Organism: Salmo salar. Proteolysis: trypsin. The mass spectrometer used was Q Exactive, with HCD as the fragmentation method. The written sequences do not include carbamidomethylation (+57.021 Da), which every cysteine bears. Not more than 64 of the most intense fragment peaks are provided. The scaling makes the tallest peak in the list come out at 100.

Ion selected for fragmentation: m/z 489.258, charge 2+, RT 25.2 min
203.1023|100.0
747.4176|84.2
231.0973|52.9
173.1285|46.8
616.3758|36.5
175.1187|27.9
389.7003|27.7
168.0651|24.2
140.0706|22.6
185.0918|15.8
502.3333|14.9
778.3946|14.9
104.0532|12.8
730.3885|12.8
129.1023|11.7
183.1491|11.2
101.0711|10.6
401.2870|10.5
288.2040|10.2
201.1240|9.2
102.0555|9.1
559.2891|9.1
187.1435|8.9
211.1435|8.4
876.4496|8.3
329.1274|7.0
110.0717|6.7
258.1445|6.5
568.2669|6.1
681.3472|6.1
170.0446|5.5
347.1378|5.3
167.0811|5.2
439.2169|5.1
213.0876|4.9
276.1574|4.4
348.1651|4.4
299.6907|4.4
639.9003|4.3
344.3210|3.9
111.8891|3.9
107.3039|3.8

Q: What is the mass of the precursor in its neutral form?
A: It comes to 976.501 Da, via (m/z − 1.00728) × 2.

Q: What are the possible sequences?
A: TEMNTLLR
Confidence: very high
Could also be: nothing close

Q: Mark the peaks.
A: 203.1023 [a2], 747.4176 [y6], 231.0973 [b2], 616.3758 [y5], 175.1187 [y1], 502.3333 [y4], 104.0532 [immonium M], 730.3885 [y6-17], 401.2870 [y3], 288.2040 [y2], 102.0555 [immonium E], 329.1274 [internal MNT-18], 347.1378 [internal MNT], 213.0876 [b2-18], 299.6907 [y5-18^2+]